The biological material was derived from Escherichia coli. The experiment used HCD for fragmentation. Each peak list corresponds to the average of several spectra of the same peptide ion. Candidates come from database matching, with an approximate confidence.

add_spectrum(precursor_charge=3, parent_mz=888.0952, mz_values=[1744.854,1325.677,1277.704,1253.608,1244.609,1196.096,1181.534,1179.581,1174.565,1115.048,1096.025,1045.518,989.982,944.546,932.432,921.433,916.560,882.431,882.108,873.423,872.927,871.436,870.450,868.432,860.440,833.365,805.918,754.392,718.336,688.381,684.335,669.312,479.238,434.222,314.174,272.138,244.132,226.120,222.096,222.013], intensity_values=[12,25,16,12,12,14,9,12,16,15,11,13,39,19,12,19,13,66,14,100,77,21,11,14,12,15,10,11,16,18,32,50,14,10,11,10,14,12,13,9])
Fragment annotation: 434.222 is y(3), 921.433 is y(8), 1181.534 is y(10), 669.312 is y(11)(2+), 989.982 is y(18)(2+), 1096.025 is y(20)(2+), 1196.096 is y(22)(2+), 1253.608 is y(23)(2+), 272.138 is b(2), 684.335 is b(6), 1325.677 is b(13), 805.918 is b(15)(2+), 871.436 is b(16)(2+), 1115.048 is b(21)(2+), 1244.609 is b(23)(2+), 882.108 is p-H2O(3+), 882.431 is p-NH3(3+)
Suggested sequence: RDVTPDATLAVADREMPGFGEQMR (confidence 90%)
Elemental formula: C111H180N34O38S2; Calculated mass: 2661.2639 Da; Matched intensity: 45%; Cleavages seen: 10 of 23; From protein: Molybdopterin adenylyltransferase (mog, P0AF03)